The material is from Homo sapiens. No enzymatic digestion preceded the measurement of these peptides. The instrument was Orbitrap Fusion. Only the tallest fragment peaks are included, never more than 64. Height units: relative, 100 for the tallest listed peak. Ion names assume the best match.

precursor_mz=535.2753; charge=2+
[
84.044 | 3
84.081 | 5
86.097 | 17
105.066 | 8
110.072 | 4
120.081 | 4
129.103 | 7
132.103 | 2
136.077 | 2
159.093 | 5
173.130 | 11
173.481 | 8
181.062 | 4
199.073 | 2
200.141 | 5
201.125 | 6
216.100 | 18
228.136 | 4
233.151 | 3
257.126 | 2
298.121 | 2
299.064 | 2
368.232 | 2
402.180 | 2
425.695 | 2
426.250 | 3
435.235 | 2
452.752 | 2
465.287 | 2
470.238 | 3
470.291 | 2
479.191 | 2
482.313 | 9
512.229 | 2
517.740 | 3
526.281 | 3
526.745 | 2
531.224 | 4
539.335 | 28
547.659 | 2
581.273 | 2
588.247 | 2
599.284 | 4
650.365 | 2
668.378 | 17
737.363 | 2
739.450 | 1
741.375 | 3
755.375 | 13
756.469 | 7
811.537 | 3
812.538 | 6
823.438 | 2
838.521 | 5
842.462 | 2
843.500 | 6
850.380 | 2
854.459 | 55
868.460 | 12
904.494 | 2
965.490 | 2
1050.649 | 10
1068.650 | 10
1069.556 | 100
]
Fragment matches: 84.044 = E-18 immonium | 86.097 = L/I immonium | 132.103 = y1 | 159.093 = W immonium | 199.073 = b2-17 | 216.100 = b2 | 368.232 = y3-17 | 402.180 = b3 | 465.287 = y4-17 | 482.313 = y4 | 531.224 = b4 | 539.335 = y5 | 588.247 = b5 | 650.365 = y6-18 | 668.378 = y6 | 854.459 = y7 | 965.490 = y8-17 | 1069.556 = prec
Suggested sequence: SQWEGPPRL
Probability: 0.99
Alternative assignments: none
PTMs: none
Mass error: +0.8 ppm
Intensity explained: 58%
Bonds covered: 5 of 8
Protein match: Pleckstrin homology domain-containing family S member 1 (PLEKHS1, Q5SXH7)
Neutral mass: 1068.536 Da
Residues the ladder does not order: S1-Q2, P6-R8